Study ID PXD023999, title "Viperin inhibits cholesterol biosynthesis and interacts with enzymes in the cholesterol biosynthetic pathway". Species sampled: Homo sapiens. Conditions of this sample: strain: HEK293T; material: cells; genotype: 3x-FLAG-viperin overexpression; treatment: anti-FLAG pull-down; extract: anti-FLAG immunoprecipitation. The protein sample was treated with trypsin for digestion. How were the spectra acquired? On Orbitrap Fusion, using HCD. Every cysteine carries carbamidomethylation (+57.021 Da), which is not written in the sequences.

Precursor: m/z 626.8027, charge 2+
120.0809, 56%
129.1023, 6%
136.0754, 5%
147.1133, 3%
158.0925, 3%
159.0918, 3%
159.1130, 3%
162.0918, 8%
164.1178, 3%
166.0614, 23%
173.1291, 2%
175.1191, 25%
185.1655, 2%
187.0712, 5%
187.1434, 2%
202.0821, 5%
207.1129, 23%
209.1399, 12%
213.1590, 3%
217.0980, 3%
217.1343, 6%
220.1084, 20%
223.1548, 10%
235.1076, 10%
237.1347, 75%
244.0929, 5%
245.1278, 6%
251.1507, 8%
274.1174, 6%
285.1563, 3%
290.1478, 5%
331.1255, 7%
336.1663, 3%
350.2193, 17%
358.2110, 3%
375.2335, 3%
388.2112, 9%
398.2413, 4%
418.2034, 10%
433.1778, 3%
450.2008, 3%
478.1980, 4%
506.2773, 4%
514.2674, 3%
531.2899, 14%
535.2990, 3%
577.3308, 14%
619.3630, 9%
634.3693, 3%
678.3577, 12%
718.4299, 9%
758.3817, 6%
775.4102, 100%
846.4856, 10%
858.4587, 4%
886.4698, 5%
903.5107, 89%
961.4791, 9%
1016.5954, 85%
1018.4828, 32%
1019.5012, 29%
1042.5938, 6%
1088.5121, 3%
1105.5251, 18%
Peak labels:
ion	m/z
y6	775.4102
imm F	120.0809
y9	1018.4828
y1	175.1191
a2	207.1129
y10	1105.5251
y4	531.2899
y5	678.3577
y3	418.2034
b2	235.1076
y8	961.4791
y6++	388.2112
internal-SGGE	331.1255
y6-NH3	758.3817
b3-H2O	274.1174
internal-GGE	244.0929
internal-SGG	202.0821
y2	290.1478
b5	478.1980
internal-PFL	358.2110
b2-H2O	217.0980
y10-NH3	1088.5121
a5	450.2008
y4-NH3	514.2674
y1-NH3	158.0925
Interpretation: FSGGEPFLQDR
Probability correct: 99%
Calculated monoisotopic mass: 1251.5884 Da
Mass error: +2.0 ppm
Explained intensity: 42%
Cleavages seen: 9 of 10
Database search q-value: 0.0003
Protein match: S-adenosylmethionine-dependent nucleotide dehydratase RSAD2 (RSAD2, Q8WXG1)
Organism: Homo sapiens
Precursor neutral mass: 1251.591 Da
Specificity: one end was not made by the enzyme